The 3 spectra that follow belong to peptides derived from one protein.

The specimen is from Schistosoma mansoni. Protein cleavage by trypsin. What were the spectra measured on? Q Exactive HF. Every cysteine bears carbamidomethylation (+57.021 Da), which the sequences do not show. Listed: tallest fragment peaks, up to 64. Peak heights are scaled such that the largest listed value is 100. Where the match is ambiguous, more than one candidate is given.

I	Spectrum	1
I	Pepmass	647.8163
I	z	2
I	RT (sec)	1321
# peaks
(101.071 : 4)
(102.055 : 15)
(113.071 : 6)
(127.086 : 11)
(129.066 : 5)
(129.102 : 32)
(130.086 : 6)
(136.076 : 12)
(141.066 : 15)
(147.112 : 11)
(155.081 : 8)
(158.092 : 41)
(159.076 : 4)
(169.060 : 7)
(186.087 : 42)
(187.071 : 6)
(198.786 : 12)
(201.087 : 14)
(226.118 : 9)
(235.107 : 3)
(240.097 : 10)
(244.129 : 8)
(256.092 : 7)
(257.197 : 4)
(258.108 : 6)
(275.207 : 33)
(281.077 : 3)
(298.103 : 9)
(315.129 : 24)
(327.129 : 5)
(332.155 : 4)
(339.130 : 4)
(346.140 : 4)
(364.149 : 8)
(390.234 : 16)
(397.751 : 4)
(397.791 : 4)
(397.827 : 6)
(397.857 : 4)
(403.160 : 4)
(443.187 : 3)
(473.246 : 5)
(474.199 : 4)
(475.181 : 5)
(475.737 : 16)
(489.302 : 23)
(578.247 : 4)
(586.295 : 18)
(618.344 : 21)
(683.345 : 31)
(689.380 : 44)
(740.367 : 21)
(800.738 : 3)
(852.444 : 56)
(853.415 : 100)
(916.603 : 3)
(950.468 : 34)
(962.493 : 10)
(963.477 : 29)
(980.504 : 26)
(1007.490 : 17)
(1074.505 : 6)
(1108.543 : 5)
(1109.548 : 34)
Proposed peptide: NAEQYAEVDKK, 0.99
What each peak is:
147.112  y1
275.207  y2
390.234  y3
489.302  y4
618.344  y5
689.380  y6
852.444  y7
980.504  y8
1109.548  y9
186.087  b2
315.129  b3
443.187  b4
129.102  y1-18
130.086  y1-17
257.197  y2-18
962.493  y8-18
963.477  y8-17
169.060  b2-17
298.103  b3-17
158.092  a2
201.087  int. AE
235.107  int. YA
240.097  int. EQ-18
244.129  int. DK
258.108  int. EQ
346.140  int. YAE-18
364.149  int. YAE
101.071  Q immonium
102.055  E immonium
136.076  Y immonium

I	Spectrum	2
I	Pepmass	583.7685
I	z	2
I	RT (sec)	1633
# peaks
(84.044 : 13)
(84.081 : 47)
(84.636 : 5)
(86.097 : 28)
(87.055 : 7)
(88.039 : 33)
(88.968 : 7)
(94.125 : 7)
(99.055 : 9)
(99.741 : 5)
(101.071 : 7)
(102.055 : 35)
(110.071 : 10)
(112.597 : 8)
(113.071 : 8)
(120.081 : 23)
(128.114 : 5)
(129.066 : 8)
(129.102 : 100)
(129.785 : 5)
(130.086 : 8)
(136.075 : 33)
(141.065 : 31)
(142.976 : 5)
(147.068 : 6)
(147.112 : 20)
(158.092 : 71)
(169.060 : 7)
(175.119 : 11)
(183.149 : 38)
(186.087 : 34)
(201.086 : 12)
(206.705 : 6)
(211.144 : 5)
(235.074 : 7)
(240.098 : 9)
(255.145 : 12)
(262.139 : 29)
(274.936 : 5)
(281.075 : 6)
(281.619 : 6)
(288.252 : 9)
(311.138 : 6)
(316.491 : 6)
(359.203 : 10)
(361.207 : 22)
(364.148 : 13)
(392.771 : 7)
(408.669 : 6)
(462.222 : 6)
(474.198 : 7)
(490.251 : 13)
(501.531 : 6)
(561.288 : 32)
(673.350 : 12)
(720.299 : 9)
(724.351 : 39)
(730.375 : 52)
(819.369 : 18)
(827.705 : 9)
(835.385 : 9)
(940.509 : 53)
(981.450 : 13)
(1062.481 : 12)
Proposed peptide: NAEQYAEVDK, 0.99
What each peak is:
147.112  y1
262.139  y2
361.207  y3
490.251  y4
561.288  y5
724.351  y6
981.450  y8
186.087  b2
129.102  y1-18
130.086  y1-17
835.385  y7-17
169.060  b2-17
87.055  a1
158.092  a2
364.148  int. YAE
84.044  E-18 immonium
84.081  K-17 immonium
88.039  D immonium
101.071  Q immonium
102.055  E immonium
136.075  Y immonium

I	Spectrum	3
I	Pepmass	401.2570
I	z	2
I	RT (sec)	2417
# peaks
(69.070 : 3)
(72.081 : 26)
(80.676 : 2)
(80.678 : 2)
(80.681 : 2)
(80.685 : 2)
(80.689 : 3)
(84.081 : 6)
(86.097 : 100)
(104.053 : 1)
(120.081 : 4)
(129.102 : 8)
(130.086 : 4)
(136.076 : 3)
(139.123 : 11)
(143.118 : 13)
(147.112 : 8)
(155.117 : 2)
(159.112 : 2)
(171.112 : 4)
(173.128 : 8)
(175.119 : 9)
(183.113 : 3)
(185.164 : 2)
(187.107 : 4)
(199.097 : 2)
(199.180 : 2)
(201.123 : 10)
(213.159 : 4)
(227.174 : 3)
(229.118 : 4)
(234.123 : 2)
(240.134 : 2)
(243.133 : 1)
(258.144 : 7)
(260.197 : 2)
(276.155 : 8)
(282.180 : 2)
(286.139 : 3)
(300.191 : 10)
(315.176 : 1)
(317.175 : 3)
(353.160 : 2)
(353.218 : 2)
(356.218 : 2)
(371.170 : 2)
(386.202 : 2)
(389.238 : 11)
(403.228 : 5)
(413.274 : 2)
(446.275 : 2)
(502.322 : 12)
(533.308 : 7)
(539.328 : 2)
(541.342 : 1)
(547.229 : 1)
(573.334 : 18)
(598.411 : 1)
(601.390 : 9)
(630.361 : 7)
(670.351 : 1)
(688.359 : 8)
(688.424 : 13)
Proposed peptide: LSVLIEK, 0.99
What each peak is:
147.112  y1
276.155  y2
389.238  y3
502.322  y4
601.390  y5
688.424  y6
201.123  b2
300.191  b3
413.274  b4
129.102  y1-18
130.086  y1-17
258.144  y2-18
183.113  b2-18
282.180  b3-18
173.128  a2
159.112  int. SV-28
185.164  int. VL-28
187.107  int. SV
199.180  int. LI-28
213.159  int. VL
227.174  int. LI
243.133  int. IE
356.218  int. LIE
72.081  V immonium
84.081  K-17 immonium
86.097  L/I immonium

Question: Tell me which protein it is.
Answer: Putative heat shock protein 70 (Hsp70) (A0A3Q0KK62).

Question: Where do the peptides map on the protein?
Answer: NAEQYAEVDK (541-550), NAEQYAEVDKK (541-551), LSVLIEK (588-594).

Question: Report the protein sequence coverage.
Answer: The coverage comes to 18 of 653 residues, or 3%.